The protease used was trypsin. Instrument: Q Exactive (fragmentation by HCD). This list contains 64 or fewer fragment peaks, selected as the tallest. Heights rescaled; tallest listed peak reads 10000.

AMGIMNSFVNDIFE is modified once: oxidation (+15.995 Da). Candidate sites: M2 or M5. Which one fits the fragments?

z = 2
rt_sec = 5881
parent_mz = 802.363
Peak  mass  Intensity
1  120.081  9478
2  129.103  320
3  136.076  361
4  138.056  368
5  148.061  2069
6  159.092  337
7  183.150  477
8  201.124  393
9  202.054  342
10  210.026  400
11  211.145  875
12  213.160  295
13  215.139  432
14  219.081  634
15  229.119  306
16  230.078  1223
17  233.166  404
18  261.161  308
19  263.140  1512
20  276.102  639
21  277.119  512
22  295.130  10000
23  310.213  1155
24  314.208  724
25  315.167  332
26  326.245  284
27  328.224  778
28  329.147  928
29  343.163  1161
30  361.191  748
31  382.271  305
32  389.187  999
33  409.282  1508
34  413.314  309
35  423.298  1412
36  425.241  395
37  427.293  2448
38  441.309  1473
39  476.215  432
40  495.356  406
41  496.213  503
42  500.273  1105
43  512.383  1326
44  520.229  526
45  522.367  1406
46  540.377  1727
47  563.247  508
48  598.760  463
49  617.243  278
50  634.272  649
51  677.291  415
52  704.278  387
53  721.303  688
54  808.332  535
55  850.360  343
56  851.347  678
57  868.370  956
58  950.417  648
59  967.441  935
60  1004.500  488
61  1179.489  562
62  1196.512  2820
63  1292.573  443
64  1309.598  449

The modification must be on M2, not on M5, to fit b2 at 219.081, b3 at 276.102 and b4 at 389.187. Site assignment: M2 (AM[Oxidation]GIMNSFVNDIFE).

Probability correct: 99%
Matched peaks:
148.06 → y1
295.13 → y2
219.08 → b2
276.10 → b3
389.19 → b4
520.23 → b5
634.27 → b6
721.30 → b7
868.37 → b8
967.44 → b9
1196.51 → b11
1309.60 → b12
277.12 → y2-18
617.24 → b6-17
704.28 → b7-17
850.36 → b8-18
851.35 → b8-17
950.42 → b9-17
1179.49 → b11-17
1292.57 → b12-17
361.19 → a4
201.12 → internal-DI-28
229.12 → internal-DI
230.08 → internal-ND
233.17 → internal-IF-28
261.16 → internal-IF
329.15 → internal-VND
343.16 → internal-NDI
476.22 → internal-FVND
120.08 → imm(F)